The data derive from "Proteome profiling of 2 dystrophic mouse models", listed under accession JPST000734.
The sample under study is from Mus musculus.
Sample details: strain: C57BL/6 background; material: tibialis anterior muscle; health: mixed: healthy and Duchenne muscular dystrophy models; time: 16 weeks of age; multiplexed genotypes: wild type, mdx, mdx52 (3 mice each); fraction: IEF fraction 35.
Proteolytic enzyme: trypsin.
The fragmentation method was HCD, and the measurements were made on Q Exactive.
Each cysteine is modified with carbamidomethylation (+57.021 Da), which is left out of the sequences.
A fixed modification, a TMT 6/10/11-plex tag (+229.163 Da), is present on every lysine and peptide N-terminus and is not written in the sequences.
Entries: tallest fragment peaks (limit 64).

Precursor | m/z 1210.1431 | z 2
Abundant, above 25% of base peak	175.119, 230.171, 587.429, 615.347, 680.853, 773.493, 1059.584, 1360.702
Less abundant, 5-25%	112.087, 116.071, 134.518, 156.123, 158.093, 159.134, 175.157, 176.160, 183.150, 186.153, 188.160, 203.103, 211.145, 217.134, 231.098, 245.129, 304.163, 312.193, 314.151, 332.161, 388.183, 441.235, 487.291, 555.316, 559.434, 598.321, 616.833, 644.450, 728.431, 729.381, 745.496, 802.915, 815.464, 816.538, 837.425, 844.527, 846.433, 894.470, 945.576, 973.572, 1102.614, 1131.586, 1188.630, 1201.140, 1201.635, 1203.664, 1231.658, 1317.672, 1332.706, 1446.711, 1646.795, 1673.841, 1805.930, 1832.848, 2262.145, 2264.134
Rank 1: KGEAEEEEPFSLPLTER (confidence 99%)
Mods: only the fixed ones | Mass error: +1.3 ppm | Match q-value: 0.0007 | From protein: Titin (Ttn, A2ASS6) | Position in protein: 16526-16542 | Precursor neutral mass: 2418.272 Da | Order not fixed by the main ion series: P13-T15
Peak annotations: cleaved tag (230.171); y9 (1059.584); y1 (175.119); b1 (587.429); y5 (615.347); b3 (773.493); b8 (1360.702); b8^2+ (680.853); b5 (973.572); b7 (1231.658); y5-17 (598.321); a1 (559.434); b11-18^2+ (837.425); y10 (1188.630); int. LP-28 (183.150); y6 (728.431); a3 (745.496); b6 (1102.614); precursor-17^2+ (1201.635); int. LP (211.145); b2 (644.450); int. TE (231.098); int. PFS-18 (314.151); a5 (945.576); y12 (1446.711); y11 (1317.672); b10^2+ (802.915); b9^2+ (729.381); b4 (844.527); y1-17 (158.093); y16 (1832.848); a8 (1332.706); y2 (304.163); y3-17 (388.183); y7 (815.464); int. PLT (312.193); int. PLTE (441.235); y14 (1646.795); int. PF (245.129); b11-18 (1673.841); int. TE-28 (203.103); a4 (816.538); precursor-18^2+ (1201.140); immonium R-17 (112.087); b11^2+ (846.433); a7 (1203.664); int. PF-28 (217.134); int. PFS (332.161)